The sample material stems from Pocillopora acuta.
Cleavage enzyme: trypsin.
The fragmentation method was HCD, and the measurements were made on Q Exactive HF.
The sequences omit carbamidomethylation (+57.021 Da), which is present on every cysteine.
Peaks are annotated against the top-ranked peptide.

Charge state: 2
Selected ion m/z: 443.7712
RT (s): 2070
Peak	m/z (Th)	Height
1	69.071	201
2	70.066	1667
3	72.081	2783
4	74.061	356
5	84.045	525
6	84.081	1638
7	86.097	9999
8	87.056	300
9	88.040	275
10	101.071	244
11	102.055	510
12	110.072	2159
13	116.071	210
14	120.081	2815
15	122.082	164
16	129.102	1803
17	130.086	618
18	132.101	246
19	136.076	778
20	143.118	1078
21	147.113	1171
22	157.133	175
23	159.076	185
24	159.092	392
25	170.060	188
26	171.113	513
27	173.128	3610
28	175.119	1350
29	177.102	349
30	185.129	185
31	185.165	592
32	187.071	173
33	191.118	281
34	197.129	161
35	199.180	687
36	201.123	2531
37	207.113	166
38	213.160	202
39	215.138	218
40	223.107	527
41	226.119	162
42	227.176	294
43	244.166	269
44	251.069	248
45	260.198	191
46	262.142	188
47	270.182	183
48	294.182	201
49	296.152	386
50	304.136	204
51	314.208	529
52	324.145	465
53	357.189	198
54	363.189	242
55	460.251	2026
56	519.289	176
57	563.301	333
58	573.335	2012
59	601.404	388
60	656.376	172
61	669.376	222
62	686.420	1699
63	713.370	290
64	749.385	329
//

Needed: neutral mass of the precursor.
885.528 Da, i.e. (m/z − 1.00728) × 2.

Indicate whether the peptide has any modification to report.
Negative.

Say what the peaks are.
y1 +R (175.12), y4 +GLD (460.25), y5 +L (573.34), y6 +L (686.42), b2 +SL (201.12), b3 +L (314.21), a2 (173.13), int LG-CO (143.12), int LG (171.11), int LL-CO (199.18), int LL (227.18), L/I immonium (86.10), D immonium (88.04)

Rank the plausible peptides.
SLLLGLDR (highly likely)

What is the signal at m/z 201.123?
m/z 201.123: b2, the first 2 residues (SL), charge 1+.

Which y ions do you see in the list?
y1, y4, y5 and y6.